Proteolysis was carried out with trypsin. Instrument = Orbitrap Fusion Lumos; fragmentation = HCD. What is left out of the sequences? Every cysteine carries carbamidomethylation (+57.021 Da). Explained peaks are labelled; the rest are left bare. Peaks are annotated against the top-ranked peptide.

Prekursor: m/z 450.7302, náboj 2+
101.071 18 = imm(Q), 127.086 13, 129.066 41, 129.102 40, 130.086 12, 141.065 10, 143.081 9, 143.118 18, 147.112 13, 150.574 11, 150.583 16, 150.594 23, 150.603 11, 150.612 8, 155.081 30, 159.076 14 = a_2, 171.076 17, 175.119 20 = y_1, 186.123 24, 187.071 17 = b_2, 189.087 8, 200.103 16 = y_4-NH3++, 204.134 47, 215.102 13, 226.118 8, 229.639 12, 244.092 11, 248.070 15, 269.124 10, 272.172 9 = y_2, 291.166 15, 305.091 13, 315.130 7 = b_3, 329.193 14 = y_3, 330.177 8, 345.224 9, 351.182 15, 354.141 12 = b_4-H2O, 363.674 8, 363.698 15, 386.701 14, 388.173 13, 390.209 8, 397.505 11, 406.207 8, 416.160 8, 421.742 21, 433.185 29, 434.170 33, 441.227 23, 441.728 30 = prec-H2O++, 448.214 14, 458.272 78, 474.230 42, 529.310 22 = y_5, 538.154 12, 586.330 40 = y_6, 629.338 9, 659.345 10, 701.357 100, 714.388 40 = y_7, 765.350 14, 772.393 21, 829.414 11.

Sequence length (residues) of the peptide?
Length: 9 residues.

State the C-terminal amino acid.
Arginine (R)

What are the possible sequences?
GEQGISGPR
Confidence in the match: 99%

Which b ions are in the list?
b2 and b3.

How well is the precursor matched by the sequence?
The theoretical value, m/z 450.7303, yields a relative error of -0.3 ppm.

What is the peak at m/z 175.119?
The signal at m/z 175.119 is annotated y_1: the last residue (R), charge 1+.